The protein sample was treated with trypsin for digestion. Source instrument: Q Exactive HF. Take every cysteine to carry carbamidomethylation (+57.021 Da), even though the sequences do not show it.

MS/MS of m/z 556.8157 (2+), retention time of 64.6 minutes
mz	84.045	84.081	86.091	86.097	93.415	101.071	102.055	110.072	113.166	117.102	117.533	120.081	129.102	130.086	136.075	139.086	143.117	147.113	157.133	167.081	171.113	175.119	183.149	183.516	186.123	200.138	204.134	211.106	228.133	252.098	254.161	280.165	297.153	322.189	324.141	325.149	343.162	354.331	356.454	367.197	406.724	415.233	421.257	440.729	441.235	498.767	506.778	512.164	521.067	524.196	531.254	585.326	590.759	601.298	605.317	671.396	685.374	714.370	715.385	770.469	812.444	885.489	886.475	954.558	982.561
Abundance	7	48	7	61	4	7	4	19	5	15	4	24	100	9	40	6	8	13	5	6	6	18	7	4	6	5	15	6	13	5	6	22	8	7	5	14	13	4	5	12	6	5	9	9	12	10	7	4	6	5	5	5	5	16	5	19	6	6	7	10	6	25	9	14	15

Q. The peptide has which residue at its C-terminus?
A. R (arginine).

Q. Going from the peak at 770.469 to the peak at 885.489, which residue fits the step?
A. For a gap of 115.020, the match is aspartate (D), with residue mass 115.027.

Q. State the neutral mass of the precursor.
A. 1111.617 Da; that is (m/z − 1.00728) times 2.

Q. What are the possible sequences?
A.
1. VQDVIHVFR: firm, 99%

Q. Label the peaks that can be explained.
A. imm Q-17 (84.045) | imm L/I (86.097) | imm Q (101.071) | imm H (110.072) | imm F (120.081) | y1 (175.119) | a2 (200.138) | b2-17 (211.106) | b2 (228.133) | y2 (322.189) | b3-18 (325.149) | b3 (343.162) | y3 (421.257) | y8-17(2+) (498.767) | y5 (671.396) | y6 (770.469) | y7 (885.489)

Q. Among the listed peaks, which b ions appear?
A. b2 and b3.

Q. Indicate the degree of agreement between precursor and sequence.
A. Against the calculated m/z of 556.8142, the error is +2.7 ppm.

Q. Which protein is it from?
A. N-acetyl-alpha-D-glucosaminyl L-malate synthase BshA (BATR1942_09095, A0ABM5LXX0), residues 214 to 222.